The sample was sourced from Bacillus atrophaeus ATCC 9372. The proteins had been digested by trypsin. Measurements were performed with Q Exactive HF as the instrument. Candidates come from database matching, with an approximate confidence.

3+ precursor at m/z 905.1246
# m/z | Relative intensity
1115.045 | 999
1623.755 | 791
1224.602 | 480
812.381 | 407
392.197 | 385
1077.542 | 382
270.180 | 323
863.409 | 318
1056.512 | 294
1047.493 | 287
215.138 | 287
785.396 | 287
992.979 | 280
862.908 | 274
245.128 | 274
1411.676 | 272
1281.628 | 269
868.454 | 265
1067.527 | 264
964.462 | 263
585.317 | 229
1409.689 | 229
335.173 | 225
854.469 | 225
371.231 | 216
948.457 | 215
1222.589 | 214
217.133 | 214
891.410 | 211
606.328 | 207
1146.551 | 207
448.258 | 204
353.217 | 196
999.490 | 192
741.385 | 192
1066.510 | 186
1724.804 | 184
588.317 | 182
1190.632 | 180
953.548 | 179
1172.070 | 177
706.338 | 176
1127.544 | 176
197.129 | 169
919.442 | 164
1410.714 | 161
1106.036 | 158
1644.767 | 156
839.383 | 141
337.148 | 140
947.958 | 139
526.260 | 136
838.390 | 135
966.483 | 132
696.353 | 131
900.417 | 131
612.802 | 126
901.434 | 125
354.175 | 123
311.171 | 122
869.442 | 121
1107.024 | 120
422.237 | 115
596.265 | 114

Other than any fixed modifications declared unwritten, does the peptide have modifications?
None.

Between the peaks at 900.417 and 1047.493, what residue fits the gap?
The gap equals 147.076 and corresponds to phenylalanine (F), which has a residue mass of 147.068.

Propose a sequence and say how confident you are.
GVITNPFFLTPDHQVFDAEHLMGK [strong, 90%]

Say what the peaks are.
* 197.129 = int(IT-18)
* 215.138 = int(IT)
* 217.133 = int(PF-28)
* 245.128 = int(PF)
* 270.180 = b3
* 335.173 = y3
* 353.217 = b4-18
* 371.231 = b4
* 392.197 = int(PFF)
* 448.258 = y4
* 585.317 = y5
* 606.328 = int(PFFLT)
* 696.353 = y6-18
* 706.338 = y12^2
* 785.396 = y7
* 812.381 = y14^2
* 862.908 = y15^2
* 863.409 = y15^2+i
* 900.417 = y8
* 919.442 = y16^2
* 992.979 = y17^2
* 1047.493 = y9
* 1056.512 = b19-17^2
* 1066.510 = y18^2
* 1106.036 = y19-18^2
* 1115.045 = y19^2
* 1146.551 = y10
* 1172.070 = y20^2
* 1222.589 = y21^2
* 1411.676 = y12
* 1623.755 = y14
* 1724.804 = y15

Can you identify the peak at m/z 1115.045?
The ion y19^2 accounts for m/z 1115.045: the last 19 residues (PFFLTPDHQVFDAEHLMGK), charge 2+.